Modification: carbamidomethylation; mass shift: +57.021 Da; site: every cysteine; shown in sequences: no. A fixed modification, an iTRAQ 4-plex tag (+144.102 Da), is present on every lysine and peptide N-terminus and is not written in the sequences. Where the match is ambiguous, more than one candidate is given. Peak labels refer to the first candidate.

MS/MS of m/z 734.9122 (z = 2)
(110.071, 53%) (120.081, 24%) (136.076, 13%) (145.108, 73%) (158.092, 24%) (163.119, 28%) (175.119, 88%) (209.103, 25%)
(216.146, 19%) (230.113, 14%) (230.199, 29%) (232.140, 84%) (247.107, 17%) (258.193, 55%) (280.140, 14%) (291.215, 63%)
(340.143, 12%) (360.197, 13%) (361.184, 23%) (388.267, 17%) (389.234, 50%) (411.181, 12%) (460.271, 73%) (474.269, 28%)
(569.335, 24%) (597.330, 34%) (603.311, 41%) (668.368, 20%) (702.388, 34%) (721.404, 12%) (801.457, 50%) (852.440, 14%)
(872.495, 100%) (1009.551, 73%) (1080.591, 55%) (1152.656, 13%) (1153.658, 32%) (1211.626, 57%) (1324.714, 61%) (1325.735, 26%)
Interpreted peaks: immonium H at 110.07, intact tag at 145.11, y1-NH3 at 158.09, y1 at 175.12, internal-AH at 209.10, internal-TQ at 230.11, a1 at 230.20, b1 at 258.19, internal-AHA at 280.14, internal-MAH at 340.14, y3 at 360.20, b2 at 389.23, internal-MAHA at 411.18, b3 at 460.27, a4 at 569.34, b4 at 597.33, b5 at 668.37, y6 at 702.39, y7 at 801.46, y8 at 872.50, y9 at 1009.55, y10 at 1080.59, y11 at 1211.63
Proposed sequence: LMAHAVTQLANR - 0.99
Modified residues: only the fixed ones
Molecular formula: C60[13C]3H109N20[15N]O17S
Intensity explained: 66%
Bonds covered: 8 of 11
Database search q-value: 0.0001
Protein match: T-complex protein 1 subunit beta (Cct2, P80314)
Organism: Mus musculus
Observed mass: 1467.810 Da
Order not fixed by the main ion series: T7-L9, A10-N11

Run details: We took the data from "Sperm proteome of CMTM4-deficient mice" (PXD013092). Taxonomy: Mus musculus. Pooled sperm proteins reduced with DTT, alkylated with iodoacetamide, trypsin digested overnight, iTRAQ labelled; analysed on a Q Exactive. Sample details: material: sperm; itraq mix: Cmtm4 knockout and wild type. The sample was digested using trypsin. Run on Q Exactive.